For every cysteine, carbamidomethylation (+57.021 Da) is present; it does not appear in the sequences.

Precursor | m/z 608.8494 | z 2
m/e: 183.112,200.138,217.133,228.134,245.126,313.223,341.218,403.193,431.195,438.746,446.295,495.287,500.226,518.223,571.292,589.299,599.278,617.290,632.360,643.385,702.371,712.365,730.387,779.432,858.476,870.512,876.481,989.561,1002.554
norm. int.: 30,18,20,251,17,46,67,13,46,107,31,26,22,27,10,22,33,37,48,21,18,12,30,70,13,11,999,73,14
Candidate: GAVIPFGESVLK, good, 90%
Calculated mass: 1215.6863 Da | Mass error: -1.7 ppm | Intensity explained: 89%
Explained peaks:
ion	m/z
y8	876.481
b3	228.134
y8++	438.746
y9	989.561
y7	779.432
b4	341.218
y6	632.360
a4	313.223
internal-PFGE	431.195
internal-PFGESV	617.290
y4	446.295
internal-PFGES	518.223
y9++	495.287
internal-PF-CO	217.133
a3	200.138
internal-PF	245.126
y8-H2O	858.476

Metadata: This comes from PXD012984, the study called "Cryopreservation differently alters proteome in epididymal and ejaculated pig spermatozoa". The sample originates from Sus scrofa domesticus. Experimental condition: material: spermatozoa. Protein digestion was performed with trypsin. Measured on TripleTOF 5600.